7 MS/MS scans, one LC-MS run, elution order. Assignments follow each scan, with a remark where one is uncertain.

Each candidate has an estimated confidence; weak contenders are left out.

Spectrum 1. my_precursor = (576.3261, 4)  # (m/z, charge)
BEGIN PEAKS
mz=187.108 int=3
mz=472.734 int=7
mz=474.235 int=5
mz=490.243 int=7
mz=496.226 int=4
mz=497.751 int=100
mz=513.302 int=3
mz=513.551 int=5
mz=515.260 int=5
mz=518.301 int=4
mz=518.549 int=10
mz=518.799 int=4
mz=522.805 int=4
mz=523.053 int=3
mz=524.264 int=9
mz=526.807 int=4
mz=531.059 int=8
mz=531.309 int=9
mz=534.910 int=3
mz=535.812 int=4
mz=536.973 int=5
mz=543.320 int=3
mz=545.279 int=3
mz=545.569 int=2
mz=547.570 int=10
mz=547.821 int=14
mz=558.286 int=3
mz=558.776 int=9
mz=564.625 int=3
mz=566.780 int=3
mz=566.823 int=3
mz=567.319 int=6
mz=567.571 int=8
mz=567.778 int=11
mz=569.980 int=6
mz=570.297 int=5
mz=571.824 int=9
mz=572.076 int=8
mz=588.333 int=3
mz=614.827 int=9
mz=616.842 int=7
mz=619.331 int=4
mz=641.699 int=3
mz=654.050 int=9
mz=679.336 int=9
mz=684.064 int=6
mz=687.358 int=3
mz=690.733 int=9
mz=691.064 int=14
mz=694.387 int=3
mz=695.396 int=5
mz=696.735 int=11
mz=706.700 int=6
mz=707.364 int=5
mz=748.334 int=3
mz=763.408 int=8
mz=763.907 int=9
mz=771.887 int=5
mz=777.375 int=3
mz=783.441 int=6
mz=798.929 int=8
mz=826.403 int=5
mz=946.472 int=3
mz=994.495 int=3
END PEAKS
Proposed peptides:
#1 DVQTKKVNTLIRPDGQKKAY | probable, 90%
Error: -2.2 ppm
What each peak is:
- a(2), 187.108
- y(18)^4, 522.805
- y(18)^4+i, 523.053
- b(14)^3, 536.973
- y(19)^4, 547.570
- y(19)^4+i, 547.821
- precursor-18^4, 571.824
- precursor-17^4, 572.076
- y(10)^2, 588.333
- y(17)^3, 654.050
- b(18)^3, 684.064
- y(6), 694.387
- y(12)^2, 695.396
- y(18)^3, 696.735

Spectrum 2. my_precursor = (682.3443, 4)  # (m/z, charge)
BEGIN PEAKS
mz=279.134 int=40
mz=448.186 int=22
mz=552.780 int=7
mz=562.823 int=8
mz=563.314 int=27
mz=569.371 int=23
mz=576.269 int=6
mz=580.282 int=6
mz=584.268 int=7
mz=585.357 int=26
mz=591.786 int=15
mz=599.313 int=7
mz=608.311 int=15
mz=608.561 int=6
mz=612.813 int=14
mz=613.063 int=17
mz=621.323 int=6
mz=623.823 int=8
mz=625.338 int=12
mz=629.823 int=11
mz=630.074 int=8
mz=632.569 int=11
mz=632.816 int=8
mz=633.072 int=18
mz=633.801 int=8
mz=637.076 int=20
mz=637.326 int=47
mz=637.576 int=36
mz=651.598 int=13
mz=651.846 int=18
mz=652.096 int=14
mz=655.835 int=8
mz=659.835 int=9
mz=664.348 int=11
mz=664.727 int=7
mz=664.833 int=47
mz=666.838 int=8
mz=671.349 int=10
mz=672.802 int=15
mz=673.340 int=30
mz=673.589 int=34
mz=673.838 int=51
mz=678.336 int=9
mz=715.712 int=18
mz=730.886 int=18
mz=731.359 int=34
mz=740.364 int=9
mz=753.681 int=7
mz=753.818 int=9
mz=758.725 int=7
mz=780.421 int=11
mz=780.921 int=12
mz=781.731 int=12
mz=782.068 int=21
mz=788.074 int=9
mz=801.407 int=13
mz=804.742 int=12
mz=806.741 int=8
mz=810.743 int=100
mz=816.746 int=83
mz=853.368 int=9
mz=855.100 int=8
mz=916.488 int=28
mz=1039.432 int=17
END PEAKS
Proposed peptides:
#1 SGRETISRVTGGMKVKADRDESSPY | probable, 90%
Error: +1.0 ppm
What each peak is:
- y(2), 279.134
- b(16)^3, 563.314
- y(10)^2, 584.268
- b(18)^3, 625.338
- y(11)^2, 633.801
- b(13)^2, 666.838
- b(20)^3, 715.712
- b(14)^2, 730.886
- b(21)^3, 758.725
- b(15)^2, 780.421
- b(15)^2+i, 780.921
- b(23)^3, 816.746
- y(7), 853.368
- y(9), 1039.432

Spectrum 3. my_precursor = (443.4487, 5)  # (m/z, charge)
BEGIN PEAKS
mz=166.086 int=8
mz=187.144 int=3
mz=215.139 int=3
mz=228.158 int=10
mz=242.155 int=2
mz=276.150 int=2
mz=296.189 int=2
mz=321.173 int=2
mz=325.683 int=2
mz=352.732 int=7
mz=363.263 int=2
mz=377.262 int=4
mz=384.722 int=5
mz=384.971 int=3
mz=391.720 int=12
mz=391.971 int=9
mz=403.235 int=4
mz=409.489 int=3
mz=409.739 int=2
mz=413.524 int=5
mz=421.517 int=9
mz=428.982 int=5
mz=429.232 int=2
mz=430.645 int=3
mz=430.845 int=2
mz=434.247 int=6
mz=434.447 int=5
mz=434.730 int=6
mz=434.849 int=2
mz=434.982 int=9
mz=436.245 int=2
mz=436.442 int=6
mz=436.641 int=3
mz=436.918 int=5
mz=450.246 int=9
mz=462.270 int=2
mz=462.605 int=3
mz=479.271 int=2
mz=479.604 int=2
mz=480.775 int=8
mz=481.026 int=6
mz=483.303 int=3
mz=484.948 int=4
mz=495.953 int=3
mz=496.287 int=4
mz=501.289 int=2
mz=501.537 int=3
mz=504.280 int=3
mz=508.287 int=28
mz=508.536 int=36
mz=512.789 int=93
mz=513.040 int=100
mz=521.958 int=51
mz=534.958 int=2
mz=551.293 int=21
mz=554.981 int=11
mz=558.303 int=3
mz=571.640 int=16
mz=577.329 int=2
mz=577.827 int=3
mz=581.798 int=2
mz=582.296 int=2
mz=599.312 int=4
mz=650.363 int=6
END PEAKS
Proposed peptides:
#1 GVRAVPIRKDDEVQVTRGAF | probable, 90%
Error: -0.2 ppm
What each peak is:
- y(1), 166.086
- b(5)^2, 242.155
- y(5)^2, 276.150
- y(6)^2, 325.683
- b(11)^3, 403.235
- y(4), 450.246
- b(13)^3, 479.271
- b(13)^3+i, 479.604
- b(5), 483.303
- b(14)^3, 521.958
- y(5), 551.293
- b(15)^3, 554.981
- y(6), 650.363

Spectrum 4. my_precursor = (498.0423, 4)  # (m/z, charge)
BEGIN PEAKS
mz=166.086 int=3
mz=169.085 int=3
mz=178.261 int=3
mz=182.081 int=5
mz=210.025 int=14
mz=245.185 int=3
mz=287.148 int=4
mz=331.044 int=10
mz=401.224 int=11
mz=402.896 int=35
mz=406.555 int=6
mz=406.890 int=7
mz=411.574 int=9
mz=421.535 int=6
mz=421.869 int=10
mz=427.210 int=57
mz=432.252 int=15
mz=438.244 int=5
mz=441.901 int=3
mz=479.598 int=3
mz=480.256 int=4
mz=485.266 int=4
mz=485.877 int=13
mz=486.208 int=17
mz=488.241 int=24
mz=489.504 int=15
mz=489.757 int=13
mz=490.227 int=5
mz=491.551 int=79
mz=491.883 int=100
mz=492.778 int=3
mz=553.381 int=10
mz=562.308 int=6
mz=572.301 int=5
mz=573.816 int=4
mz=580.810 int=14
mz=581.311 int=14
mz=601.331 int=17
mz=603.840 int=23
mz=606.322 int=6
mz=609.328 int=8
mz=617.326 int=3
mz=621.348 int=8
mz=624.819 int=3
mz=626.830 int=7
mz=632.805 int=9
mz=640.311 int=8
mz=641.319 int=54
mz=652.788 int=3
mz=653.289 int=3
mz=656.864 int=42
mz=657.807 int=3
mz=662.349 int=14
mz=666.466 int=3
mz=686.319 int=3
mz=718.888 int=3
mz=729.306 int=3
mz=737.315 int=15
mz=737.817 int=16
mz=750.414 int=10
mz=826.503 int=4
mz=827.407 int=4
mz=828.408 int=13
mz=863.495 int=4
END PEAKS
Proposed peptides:
#1 RVIAIIAEGVPEKDTKHL | possible, 60%
#2 something unlisted | possible, 40%
What each peak is:
- y(12)^3, 441.901
- y(13)^3, 479.598
- b(5), 553.381
- y(10)^2, 562.308
- y(11)^2, 626.830
- y(12)^2, 662.349
- b(6), 666.466
- y(13)^2, 718.888

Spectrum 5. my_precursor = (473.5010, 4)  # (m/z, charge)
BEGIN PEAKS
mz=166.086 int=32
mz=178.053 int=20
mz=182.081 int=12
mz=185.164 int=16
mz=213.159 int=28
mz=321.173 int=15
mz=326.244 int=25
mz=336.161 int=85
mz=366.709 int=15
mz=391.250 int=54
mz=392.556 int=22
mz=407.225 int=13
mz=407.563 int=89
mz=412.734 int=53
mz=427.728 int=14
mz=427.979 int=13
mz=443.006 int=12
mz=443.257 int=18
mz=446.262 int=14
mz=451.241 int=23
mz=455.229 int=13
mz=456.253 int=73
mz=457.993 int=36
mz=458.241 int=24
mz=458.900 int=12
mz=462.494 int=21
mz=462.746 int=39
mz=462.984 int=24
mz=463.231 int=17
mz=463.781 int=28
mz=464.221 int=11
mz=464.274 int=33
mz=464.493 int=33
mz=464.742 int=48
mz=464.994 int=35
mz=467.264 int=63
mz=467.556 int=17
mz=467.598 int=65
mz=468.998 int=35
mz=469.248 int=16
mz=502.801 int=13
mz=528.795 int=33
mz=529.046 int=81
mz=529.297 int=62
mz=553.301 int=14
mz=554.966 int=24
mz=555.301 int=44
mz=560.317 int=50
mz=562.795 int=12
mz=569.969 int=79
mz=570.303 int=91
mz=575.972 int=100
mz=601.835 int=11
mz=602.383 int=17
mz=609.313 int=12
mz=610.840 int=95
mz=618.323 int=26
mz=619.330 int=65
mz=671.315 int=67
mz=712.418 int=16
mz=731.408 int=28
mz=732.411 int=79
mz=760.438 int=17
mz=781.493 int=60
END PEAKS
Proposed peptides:
#1 KEHRINIIDTPGHVDF | probable, 90%
Error: +0.1 ppm
What each peak is:
- y(1), 166.086
- y(6)^2, 336.161
- b(10)^3, 407.563
- b(7)^2, 446.262
- precursor-18^4, 468.998
- precursor-17^4, 469.248
- b(8)^2, 502.801
- b(9)^2, 560.317
- b(15)^3, 575.972
- b(10)-18^2, 601.835
- b(10)^2, 610.840
- y(6), 671.315

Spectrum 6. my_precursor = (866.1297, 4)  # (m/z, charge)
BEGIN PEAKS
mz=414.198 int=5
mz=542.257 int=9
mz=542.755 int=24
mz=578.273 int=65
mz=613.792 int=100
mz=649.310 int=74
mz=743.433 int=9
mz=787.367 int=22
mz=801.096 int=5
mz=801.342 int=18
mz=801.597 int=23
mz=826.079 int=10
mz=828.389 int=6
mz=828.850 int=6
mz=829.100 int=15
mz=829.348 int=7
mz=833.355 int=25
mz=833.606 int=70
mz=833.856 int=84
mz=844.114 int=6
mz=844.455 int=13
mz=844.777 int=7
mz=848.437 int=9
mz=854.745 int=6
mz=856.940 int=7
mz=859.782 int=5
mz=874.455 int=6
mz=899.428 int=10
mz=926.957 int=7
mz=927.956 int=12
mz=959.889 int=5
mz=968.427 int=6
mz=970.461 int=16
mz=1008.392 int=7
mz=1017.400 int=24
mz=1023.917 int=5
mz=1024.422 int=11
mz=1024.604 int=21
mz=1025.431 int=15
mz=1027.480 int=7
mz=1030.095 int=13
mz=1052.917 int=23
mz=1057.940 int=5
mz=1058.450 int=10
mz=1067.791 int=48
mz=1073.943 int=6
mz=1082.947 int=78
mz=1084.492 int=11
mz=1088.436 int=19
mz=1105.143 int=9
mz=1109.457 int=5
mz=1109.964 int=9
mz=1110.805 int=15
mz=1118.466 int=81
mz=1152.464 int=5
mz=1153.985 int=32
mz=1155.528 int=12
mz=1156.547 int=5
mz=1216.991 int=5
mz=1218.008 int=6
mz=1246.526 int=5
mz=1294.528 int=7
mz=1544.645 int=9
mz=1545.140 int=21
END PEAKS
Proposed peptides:
#1 AGEGVQGSAAAAGGAAADDDDEEVDDSGVEQKDIEL | probable, 90%
Error: +0.7 ppm
What each peak is:
- b(5), 414.198
- b(6), 542.257
- b(10), 828.389
- y(7), 874.455
- b(11), 899.428
- b(12), 970.461
- y(18)^2, 1025.431
- b(13), 1027.480
- y(19)-18^2, 1073.943
- y(19)^2, 1082.947
- b(14), 1084.492
- y(20)-18^2, 1109.457
- y(20)-17^2, 1109.964
- y(20)^2, 1118.466
- y(21)^2, 1153.985
- b(15), 1155.528
- y(23)^2, 1218.008
- y(24)^2, 1246.526
- b(33)^2, 1544.645
- b(33)^2+i, 1545.140

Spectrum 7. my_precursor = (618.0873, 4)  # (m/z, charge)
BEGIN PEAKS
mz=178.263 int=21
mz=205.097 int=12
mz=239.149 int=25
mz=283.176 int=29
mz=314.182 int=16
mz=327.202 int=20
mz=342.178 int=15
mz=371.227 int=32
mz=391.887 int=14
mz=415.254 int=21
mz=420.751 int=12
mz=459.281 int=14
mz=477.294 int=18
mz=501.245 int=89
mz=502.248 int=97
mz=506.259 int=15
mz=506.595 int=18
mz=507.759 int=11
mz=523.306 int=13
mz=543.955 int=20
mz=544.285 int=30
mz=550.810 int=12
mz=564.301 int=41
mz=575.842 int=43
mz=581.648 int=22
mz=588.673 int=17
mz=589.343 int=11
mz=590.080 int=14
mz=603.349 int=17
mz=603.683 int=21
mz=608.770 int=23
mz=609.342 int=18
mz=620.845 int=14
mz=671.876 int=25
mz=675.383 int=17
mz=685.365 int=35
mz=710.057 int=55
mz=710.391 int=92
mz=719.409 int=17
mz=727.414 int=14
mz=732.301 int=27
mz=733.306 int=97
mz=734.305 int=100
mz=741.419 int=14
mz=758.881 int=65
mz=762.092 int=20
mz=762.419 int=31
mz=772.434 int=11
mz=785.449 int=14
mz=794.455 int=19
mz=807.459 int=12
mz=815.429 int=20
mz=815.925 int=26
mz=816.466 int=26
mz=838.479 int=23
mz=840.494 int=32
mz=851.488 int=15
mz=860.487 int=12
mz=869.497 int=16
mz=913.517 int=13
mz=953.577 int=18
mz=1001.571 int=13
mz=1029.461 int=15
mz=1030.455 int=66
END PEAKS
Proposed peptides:
#1 GGAGVGKTVLIM[Oxidation]ELINNVAKAHGGF | probable, 90%
Error: -0.4 ppm
What each peak is:
- y(2)-18, 205.097
- a(5), 314.182
- b(5), 342.178
- b(10)^2, 420.751
- b(11)^2, 477.294
- y(14)^3, 506.259
- y(14)^3+i, 506.595
- y(10)^2, 507.759
- y(15)^3, 543.955
- y(15)^3+i, 544.285
- b(12)^2, 550.810
- y(11)^2, 564.301
- y(16)^3, 581.648
- y(12)^2, 620.845
- b(14)^2, 671.876
- y(13)^2, 685.365
- y(20)^3, 710.057
- b(9)-17, 710.391
- b(15)-18^2, 719.409
- b(9), 727.414
- y(14)^2, 758.881
- y(22)^3, 762.092
- b(16)^2, 785.449
- y(15)^2, 815.429
- y(15)^2+i, 815.925
- b(10), 840.494
- b(11), 953.577

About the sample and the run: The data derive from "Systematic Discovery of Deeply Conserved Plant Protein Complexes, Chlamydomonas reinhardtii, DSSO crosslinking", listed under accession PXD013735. Species of origin: Chlamydomonas reinhardtii. Sample details: run type: fraction series; strain: UTEX 90; material: whole-cell native extract; treatment: DSSO crosslinking (0.5 mM, 1 hour); extract: size exclusion chromatography fraction of native extract; fraction: SEC fraction 15. The proteins were cleaved with chymotrypsin. The mass spectrometer used was Orbitrap Fusion Lumos, with CID as the fragmentation method.